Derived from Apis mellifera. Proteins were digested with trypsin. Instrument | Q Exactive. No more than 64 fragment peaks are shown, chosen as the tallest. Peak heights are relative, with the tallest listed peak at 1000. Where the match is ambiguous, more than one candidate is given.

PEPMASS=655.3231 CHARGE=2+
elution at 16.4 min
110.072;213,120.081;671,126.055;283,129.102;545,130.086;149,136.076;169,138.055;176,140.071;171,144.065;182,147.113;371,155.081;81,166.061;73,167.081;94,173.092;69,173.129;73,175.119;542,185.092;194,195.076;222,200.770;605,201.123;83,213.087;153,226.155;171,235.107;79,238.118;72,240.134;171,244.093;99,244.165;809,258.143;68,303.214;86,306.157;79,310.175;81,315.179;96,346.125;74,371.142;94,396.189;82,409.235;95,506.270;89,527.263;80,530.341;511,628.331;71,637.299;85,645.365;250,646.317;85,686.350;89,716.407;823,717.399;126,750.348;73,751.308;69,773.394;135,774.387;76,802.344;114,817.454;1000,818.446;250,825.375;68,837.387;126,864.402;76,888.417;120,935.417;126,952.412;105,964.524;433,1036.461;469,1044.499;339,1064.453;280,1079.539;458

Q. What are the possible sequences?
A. ETDFTADNIKR [high, 99%]

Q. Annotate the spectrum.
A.
y1	175.12
y2	303.21
y4	530.34
y5	645.37
y6	716.41
y7	817.45
y7 2+	409.24
y8	964.52
y9	1079.54
b3	346.13
b2-H2O	213.09
precursor-H2O 2+	646.32
Imm-F	120.08